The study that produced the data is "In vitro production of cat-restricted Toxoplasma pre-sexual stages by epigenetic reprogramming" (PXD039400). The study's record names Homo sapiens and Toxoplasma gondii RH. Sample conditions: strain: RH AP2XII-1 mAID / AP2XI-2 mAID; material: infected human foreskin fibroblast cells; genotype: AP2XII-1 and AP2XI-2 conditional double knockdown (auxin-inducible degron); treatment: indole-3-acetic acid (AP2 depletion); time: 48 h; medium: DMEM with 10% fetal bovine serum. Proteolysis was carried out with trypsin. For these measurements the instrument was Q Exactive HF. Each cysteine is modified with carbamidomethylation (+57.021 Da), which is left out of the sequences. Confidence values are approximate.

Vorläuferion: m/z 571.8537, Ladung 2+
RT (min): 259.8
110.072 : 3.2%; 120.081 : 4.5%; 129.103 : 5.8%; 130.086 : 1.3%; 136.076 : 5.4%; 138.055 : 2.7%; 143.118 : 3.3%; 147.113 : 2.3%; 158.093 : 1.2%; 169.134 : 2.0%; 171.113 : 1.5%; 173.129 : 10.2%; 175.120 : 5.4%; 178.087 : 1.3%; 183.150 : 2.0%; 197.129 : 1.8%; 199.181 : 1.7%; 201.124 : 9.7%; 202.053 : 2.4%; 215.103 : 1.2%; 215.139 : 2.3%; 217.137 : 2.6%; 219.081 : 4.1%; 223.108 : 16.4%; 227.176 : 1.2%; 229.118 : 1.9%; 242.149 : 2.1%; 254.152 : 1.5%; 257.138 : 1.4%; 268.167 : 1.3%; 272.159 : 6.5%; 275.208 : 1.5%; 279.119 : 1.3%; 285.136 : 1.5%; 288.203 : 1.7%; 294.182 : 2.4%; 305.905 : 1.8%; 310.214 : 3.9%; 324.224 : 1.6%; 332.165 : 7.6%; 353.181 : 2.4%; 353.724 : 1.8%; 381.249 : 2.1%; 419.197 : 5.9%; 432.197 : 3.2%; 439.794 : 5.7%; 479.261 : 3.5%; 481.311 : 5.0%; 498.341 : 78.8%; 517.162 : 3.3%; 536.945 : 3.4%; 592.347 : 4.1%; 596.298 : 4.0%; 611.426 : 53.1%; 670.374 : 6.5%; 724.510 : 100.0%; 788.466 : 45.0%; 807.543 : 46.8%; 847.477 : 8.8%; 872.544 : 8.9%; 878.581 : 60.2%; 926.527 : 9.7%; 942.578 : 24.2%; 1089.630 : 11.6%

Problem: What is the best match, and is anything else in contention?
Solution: {"SLAM(+15.99)LLPILR": "99%"}

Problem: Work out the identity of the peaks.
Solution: {"y_1-NH3": 158.09, "a_2": 173.13, "y_1": 175.12, "LL-CO internal": 199.18, "b_2": 201.12, "AM(+15.99) internal": 219.08, "LL internal": 227.18, "b_3-H2O": 254.15, "b_3": 272.16, "y_2": 288.20, "LAM(+15.99) internal": 332.17, "b_4": 419.20, "y_4-NH3": 481.31, "y_4": 498.34, "y_5": 611.43, "y_6": 724.51, "y_7-CH4SO": 807.54, "y_8-CH4SO": 878.58, "y_8": 942.58}